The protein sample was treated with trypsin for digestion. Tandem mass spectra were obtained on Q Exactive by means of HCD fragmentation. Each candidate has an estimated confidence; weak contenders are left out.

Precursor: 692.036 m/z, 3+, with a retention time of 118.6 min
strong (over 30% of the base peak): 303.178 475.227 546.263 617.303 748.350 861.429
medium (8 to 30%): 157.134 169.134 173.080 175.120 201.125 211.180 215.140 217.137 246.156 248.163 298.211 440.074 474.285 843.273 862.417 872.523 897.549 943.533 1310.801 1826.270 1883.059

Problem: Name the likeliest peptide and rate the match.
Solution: ALLLTNTLGC(+57.02)GVLMAAGDGAR
Confidence: confident, 99%

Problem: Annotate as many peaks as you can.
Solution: 157.134 [a2], 175.120 [y1], 215.140 [int LT], 246.156 [y2], 298.211 [b3], 303.178 [y3], 475.227 [y5], 546.263 [y6], 617.303 [y7], 748.350 [y8], 861.429 [y9], 897.549 [b9]

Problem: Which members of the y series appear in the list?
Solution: y1, y2, y3, y5, y6, y7, y8 and y9.

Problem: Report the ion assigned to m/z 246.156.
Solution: What appears at m/z 246.156 is y2, namely the last 2 residues (AR), charge 1+.